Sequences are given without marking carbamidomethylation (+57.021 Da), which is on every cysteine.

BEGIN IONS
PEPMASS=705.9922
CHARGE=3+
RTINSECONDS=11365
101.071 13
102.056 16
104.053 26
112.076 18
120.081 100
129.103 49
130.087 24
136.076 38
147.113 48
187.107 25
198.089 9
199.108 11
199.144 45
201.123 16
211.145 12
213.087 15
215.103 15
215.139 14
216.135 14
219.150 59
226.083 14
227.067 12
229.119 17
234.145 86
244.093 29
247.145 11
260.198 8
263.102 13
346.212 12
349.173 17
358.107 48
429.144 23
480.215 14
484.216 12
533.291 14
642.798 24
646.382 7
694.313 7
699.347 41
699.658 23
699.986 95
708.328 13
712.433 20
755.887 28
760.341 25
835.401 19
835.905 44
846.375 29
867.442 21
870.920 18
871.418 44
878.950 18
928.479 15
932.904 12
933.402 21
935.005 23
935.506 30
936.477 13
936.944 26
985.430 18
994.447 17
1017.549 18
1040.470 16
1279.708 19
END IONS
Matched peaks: p-H2O+++ at 699.986 | y2+ at 234.145 | y1-H2O+ at 129.103 | b3-NH3+ at 358.107 | y1+ at 147.113 | y13++ at 835.905 | y14++ at 871.418 | y11++ at 699.347 | Imm-Y at 136.076 | b2+ at 244.093 | y12++ at 755.887 | y15++ at 936.944 | Imm-M at 104.053 | b12-H2O++ at 760.341 | y10++ at 642.798 | y1-NH3+ at 130.087 | b4-NH3+ at 429.144 | b15-NH3++ at 933.402 | b16++ at 985.430 | y16++ at 994.447 | y3+ at 349.173 | internal EV at 229.119 | Imm-E at 102.056 | internal EV-CO at 201.123 | y2-H2O+ at 216.135 | b2-H2O+ at 226.083 | y4+ at 480.215 | y6+ at 708.328 | a1+ at 101.071 | b15-H2O++ at 932.904 | b2-NH3+ at 227.067
Match: QDMACLIREYQEVMN[Deamidated]SK (confidence 99%)
Modifications: deamidation on N15; Calculated mass: 2114.9435 Da; Order not fixed by the main ion series: R8-Q11, E12-V13

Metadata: The sample was sourced from Homo sapiens. Experimental condition: material: colorectal tissue, microdissected cells (FFPE); clinical group: cancer. Protein cleavage by trypsin. These are HCD spectra.